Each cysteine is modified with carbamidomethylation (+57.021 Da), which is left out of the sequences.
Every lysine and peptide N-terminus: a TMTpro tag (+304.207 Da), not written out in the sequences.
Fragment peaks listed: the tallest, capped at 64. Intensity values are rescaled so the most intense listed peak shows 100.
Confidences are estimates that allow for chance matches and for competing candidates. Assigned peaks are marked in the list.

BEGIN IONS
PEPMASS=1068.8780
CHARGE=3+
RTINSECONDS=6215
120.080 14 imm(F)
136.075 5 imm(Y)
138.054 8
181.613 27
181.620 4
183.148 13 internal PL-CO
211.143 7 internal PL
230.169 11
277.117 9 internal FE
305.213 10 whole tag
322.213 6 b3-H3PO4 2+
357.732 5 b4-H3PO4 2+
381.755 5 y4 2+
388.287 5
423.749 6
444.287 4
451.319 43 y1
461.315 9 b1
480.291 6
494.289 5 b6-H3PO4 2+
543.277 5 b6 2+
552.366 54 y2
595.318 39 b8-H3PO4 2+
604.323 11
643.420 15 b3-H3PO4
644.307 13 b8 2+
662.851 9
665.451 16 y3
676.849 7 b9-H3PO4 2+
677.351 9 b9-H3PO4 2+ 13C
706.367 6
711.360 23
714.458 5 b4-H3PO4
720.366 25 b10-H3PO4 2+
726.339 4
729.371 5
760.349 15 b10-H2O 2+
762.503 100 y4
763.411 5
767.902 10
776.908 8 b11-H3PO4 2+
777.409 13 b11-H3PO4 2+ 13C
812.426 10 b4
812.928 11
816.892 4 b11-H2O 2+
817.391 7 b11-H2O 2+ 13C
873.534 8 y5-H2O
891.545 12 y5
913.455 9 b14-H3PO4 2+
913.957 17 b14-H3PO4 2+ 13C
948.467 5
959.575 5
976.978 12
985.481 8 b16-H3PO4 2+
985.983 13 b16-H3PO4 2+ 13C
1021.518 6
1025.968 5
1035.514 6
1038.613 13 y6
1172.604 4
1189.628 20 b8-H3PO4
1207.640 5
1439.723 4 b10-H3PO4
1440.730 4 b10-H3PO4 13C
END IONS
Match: RIS(+79.97)ACLSDYSLASDSGVFEPLTK [99%]
Molecular formula: C125[13C]14H225N30[15N]4O47PS; Precursor error: +1.6 ppm; Bond coverage: 10 of 22; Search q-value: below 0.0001; From protein: Protein WWC3 (WWC3, Q9ULE0); Taxon: Homo sapiens

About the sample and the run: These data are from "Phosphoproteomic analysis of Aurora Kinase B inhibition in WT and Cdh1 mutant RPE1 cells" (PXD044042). The specimen is from Homo sapiens. Conditions of this sample: strain: RPE1; material: cells; tmt mix: wild type and Cdh1 mutant, barasertib and untreated. Enzyme: trypsin. Peptides were fragmented with HCD and the spectra were recorded on Orbitrap Eclipse.